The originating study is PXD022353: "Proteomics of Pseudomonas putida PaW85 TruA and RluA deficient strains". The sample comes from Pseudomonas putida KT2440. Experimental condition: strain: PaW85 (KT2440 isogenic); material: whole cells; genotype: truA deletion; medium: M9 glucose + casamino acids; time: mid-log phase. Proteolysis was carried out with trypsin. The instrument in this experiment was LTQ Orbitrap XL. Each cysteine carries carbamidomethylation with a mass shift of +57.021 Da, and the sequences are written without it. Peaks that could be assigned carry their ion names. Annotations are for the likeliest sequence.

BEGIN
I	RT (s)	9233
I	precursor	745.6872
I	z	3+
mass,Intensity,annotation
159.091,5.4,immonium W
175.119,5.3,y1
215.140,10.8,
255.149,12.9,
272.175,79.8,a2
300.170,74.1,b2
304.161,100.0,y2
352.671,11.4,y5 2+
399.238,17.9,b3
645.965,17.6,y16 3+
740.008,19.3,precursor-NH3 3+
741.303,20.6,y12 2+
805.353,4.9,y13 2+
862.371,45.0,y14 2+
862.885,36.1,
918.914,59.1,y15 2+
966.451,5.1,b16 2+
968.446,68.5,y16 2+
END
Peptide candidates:
#1 WLVLNKADMVMDDERDER - 0.90
Modifications: none
Cleavages seen: 8 of 17
Observed mass: 2234.040 Da